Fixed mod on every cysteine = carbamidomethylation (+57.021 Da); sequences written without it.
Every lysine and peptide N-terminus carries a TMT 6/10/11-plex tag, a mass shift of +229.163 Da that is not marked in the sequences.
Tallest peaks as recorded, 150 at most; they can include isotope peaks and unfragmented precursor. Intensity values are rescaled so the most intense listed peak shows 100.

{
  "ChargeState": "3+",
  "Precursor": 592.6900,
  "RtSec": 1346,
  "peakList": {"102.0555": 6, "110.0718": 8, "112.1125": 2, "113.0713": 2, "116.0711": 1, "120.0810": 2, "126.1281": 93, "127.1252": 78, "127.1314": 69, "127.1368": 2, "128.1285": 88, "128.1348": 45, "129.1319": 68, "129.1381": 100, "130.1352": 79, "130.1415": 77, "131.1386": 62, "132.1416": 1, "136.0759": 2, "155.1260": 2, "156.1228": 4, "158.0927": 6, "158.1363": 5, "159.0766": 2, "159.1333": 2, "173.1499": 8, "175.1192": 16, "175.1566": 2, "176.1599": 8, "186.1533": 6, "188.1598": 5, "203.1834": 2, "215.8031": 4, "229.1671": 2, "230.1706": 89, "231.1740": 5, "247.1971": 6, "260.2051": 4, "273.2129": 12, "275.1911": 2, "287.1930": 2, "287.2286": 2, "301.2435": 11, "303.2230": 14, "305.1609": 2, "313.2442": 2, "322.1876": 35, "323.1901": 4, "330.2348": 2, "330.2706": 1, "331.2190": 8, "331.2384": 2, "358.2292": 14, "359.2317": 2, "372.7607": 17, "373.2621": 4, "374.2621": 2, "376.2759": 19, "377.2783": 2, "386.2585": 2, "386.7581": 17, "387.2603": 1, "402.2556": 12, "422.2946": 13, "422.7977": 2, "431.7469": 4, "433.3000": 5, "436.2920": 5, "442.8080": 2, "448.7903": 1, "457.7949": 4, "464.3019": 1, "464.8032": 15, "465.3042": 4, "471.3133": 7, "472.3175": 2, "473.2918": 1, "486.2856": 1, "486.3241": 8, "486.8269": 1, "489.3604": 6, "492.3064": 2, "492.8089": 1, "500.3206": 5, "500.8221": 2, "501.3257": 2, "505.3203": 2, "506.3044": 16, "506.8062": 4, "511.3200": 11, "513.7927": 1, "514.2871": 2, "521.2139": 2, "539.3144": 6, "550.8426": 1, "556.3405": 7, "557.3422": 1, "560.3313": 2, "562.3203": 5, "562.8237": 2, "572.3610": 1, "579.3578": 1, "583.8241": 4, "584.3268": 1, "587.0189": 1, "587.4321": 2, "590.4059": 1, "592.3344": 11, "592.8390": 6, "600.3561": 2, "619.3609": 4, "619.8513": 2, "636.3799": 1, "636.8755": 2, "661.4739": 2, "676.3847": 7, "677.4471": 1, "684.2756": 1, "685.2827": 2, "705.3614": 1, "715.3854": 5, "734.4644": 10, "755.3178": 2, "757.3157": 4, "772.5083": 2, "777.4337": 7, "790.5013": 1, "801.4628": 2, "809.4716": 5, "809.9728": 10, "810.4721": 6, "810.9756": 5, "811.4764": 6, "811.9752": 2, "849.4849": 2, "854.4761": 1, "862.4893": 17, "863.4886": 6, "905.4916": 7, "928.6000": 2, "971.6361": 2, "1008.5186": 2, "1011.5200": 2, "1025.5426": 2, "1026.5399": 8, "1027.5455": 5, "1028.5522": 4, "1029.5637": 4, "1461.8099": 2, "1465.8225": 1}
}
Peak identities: 129.1381 [reporter], 126.1281 [reporter], 230.1706 [intact tag], 128.1285 [reporter], 130.1352 [reporter], 127.1252 [reporter], 130.1415 [reporter], 127.1314 [reporter], 129.1319 [reporter], 131.1386 [reporter], 128.1348 [reporter], 376.2759 [y1], 386.7581 [b3++], 464.8032 [b5++], 676.3847 [y4], 905.4916 [y7], 777.4337 [y5], 102.0555 [imm(E)], 436.2920 [b4++], 231.1740 [intact tag M+1], 500.3206 [b6++], 465.3042 [b5++ M+1], 619.3609 [y3], 127.1368 [reporter], 772.5083 [b3], 505.3203 [y2], 928.6000 [b5], 501.3257 [b6++ M+2], 377.2783 [y1 M+1], 587.4321 [b1], 500.8221 [b6++ M+1], 550.8426 [b7++], 387.2603 [b3++ M+1], 636.3799 [b9++], 132.1416 [reporter M+1], 587.0189 [parent-NH3+++], 579.3578 [b8++]
Assignment: KGQVGATGNEK 0.90
Backbone bonds with an ion: 9 of 10 | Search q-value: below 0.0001 | Source protein: Myosin light chain kinase, smooth muscle (Mylk, Q6PDN3) | Neutral mass: 1775.048 Da | Residues the ladder does not order: G2-Q3

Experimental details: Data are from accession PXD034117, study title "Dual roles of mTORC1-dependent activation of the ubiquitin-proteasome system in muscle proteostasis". Sample: Mus musculus. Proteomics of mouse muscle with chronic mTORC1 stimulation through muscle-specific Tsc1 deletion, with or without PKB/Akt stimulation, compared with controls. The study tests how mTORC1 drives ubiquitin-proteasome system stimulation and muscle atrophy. Sample details: material: skeletal muscle. The digesting enzyme was trypsin. Spectrometer: Q Exactive HF.